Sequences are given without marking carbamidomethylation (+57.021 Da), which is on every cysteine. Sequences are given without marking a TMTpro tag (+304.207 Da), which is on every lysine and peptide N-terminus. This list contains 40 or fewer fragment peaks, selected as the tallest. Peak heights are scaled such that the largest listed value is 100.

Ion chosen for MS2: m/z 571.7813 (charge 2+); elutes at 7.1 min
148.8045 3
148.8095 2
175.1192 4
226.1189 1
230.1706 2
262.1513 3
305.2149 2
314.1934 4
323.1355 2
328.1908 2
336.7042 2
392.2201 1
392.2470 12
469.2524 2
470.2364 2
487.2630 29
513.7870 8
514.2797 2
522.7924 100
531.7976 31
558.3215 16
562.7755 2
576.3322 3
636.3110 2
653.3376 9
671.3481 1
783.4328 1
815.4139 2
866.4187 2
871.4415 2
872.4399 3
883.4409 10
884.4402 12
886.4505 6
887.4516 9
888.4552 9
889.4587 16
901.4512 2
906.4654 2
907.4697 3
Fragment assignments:
y1: 175.12
internal PQ: 226.12
y2: 262.15
intact tag: 305.21
b1: 392.25
y4-H2O: 469.25
y4-NH3: 470.24
y4: 487.26
prec-H3PO4++: 522.79
b3-H3PO4: 558.32
prec-H2O++: 562.78
y6-H3PO4: 653.34
b5-H3PO4: 783.43
Best hit: SPS(+79.97)PQSR [95%]
Molecular formula: C38[13C]7H77N12[15N]2O18P
Calculated mass: 1141.5453 Da
Precursor mass error: +2.4 ppm
Intensity explained: 57%
From protein: Phosphatidylinositol 4,5-bisphosphate 5-phosphatase A (Inpp5j, P59644)
Position in protein: 909-915
Taxon: Mus musculus

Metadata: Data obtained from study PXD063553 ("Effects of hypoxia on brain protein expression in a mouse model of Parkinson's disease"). The specimen is from Mus musculus. Recorded for this sample: strain: C57BL/6J; material: substantia nigra; extract: phosphopeptide enrichment (Fe-NTA); method: TMTpro multiplex, Orbitrap LC-MS/MS; mixed conditions: alpha-synuclein monomer or preformed fibril injection, normoxia (21% oxygen) or hypoxia (11% oxygen). Digestion enzyme: trypsin. The data were collected using HCD fragmentation.